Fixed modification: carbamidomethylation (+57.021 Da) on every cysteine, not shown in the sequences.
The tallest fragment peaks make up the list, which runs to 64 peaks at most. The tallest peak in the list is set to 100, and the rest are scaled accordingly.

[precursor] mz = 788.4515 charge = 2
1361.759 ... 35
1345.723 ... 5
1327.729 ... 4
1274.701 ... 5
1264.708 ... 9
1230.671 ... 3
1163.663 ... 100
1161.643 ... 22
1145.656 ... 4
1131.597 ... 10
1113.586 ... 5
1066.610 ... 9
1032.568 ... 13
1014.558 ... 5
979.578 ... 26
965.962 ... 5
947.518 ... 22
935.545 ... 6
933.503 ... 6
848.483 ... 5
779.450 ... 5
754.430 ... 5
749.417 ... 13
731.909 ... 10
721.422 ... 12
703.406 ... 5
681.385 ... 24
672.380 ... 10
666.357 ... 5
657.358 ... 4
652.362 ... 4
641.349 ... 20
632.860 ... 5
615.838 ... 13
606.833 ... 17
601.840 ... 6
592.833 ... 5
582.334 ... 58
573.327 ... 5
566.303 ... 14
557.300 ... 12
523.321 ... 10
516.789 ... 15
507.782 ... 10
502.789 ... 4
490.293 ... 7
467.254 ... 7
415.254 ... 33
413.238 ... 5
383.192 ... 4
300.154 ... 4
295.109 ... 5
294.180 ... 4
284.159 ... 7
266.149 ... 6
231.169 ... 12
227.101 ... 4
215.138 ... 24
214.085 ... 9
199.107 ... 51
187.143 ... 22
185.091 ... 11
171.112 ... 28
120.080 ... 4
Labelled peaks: 231.169 = y2 +VL; 415.254 = y4 +PS; 641.349 = y6 +PE; 754.430 = y7 +L; 979.578 = y9 +PK; 490.293 = y9(2+); 1066.610 = y10 +S; 1163.663 = y11 +P; 582.334 = y11(2+); 1264.708 = y12 +T; 632.860 = y12(2+); 1361.759 = y13 +P; 681.385 = y13(2+); 731.909 = y14(2+) +T; 215.138 = b2 +IT; 413.238 = b4 +PT; 935.545 = b9; 1161.643 = b11 +PE; 1345.723 = b13 +PS; 1145.656 = y11-H2O; 573.327 = y11-H2O(2+); 672.380 = y13-H2O(2+); 294.180 = b3-H2O; 1327.729 = b13-H2O; 187.143 = a2; 779.450 = prec-H2O(2+); 171.112 = int. TP-CO; 185.091 = int. PS; 199.107 = int. TP; 227.101 = int. PE; 266.149 = int. PSV-H2O; 284.159 = int. PSV; 300.154 = int. TPT; 383.192 = int. PTPS; 523.321 = int. PSPKL
Candidate sequences:
1) ITPTPSPKLPEPSVL (prob. 0.99)
Calculated monoisotopic mass: 1574.8920 Da
Explained intensity: 71%
Cleavages seen: 10 of 14
Taxon: Homo sapiens
Precursor neutral mass: 1574.888 Da

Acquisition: Source organism: Homo sapiens. The peptide ions were fragmented by HCD.